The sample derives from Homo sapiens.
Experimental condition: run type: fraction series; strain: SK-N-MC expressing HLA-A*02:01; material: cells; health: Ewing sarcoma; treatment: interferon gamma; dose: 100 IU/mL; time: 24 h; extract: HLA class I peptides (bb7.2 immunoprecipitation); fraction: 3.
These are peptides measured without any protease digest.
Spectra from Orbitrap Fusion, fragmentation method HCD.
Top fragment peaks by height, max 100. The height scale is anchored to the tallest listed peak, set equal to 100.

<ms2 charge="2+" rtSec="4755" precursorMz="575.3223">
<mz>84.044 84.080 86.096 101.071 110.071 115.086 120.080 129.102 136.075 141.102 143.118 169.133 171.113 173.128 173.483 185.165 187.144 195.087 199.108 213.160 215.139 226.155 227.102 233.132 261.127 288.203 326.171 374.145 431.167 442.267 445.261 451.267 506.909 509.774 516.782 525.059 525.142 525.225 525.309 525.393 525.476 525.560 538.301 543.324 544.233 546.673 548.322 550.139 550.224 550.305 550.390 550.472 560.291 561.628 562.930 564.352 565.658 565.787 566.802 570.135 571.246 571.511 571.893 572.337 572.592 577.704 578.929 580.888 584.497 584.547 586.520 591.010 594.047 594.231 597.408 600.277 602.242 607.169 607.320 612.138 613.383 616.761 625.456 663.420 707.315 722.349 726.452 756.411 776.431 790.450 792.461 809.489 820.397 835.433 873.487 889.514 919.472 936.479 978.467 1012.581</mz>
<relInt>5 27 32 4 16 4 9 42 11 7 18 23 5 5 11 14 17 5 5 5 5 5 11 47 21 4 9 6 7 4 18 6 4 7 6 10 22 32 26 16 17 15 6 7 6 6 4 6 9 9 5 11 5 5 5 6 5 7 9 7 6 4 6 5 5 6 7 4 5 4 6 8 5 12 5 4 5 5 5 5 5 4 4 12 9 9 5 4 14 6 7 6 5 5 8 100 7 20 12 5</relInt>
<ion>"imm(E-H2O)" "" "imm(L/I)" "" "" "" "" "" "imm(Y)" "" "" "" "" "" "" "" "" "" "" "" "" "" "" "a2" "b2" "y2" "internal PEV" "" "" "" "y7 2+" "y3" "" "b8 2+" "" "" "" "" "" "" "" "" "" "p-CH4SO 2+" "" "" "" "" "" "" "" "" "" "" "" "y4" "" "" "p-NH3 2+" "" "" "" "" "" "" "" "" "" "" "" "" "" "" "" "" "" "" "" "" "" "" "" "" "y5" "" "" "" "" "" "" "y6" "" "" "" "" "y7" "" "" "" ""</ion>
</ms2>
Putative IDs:
* M(+15.99)LPEVLYRI (confident, 99%)
Elemental formula: C53H88N12O14S | Theoretical neutral mass: 1148.6264 Da | Matched intensity: 29% | Bonds covered: 7 of 8 | Source protein: Leucine-rich repeat-containing protein 40 (LRRC40, Q9H9A6) | Taxon: Homo sapiens | Observed mass: 1148.630 Da | Stretches of unproven order: M1-L2